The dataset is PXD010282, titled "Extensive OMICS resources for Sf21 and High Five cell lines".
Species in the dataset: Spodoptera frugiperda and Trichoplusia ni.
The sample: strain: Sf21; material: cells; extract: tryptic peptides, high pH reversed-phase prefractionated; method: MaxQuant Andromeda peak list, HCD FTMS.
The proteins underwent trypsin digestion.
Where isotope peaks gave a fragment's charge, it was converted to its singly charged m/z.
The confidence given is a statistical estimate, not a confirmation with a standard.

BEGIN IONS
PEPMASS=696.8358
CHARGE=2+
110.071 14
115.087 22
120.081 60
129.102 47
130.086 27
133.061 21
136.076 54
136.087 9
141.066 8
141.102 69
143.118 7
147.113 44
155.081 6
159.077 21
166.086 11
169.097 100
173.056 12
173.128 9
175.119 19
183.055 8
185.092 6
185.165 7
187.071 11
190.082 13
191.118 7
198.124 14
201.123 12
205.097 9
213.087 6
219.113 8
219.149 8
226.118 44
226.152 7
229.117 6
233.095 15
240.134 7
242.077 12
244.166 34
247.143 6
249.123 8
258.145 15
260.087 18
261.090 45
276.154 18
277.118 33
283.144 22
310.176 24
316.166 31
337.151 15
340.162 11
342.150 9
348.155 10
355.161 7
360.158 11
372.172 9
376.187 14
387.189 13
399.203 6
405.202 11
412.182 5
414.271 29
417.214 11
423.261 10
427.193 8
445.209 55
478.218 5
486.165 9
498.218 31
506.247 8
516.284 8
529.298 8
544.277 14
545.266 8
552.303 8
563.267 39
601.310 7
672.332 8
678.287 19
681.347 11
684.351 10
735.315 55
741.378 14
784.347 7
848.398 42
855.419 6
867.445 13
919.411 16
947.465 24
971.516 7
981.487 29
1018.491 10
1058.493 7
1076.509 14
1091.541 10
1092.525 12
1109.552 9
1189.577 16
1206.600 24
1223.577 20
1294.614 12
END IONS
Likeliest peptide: DAPQNSVEELYK 99%
Calculated monoisotopic mass: 1391.6569 Da
Matched intensity: 21%
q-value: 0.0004
Precursor neutral mass: 1391.657 Da
Order not fixed by the main ion series: D1-A2, S6-V7
Ions assigned:
m/z 129.102: y1-H2O
m/z 130.086: y1-NH3
m/z 136.076: immonium Y
m/z 147.113: y1
m/z 159.077: a2
m/z 187.071: b2
m/z 310.176: y2
m/z 412.182: b4
m/z 423.261: y3
m/z 552.303: y4
m/z 681.347: y5
m/z 867.445: y7
m/z 981.487: y8
m/z 1091.541: y9-H2O
m/z 1092.525: y9-NH3
m/z 1109.552: y9
m/z 1189.577: y10-NH3
m/z 1206.600: y10
Probably mixed in: PAFEVIGDGTEEK, 2+, precursor 696.34. Ions: b2 169.097, y2 276.154, b3 316.166, b4 445.209, y4 506.247, b5 544.277, y5 563.267, y7 735.315, y8 848.398, y9 947.465, y10 1076.509, y11 1223.577, y12 1294.614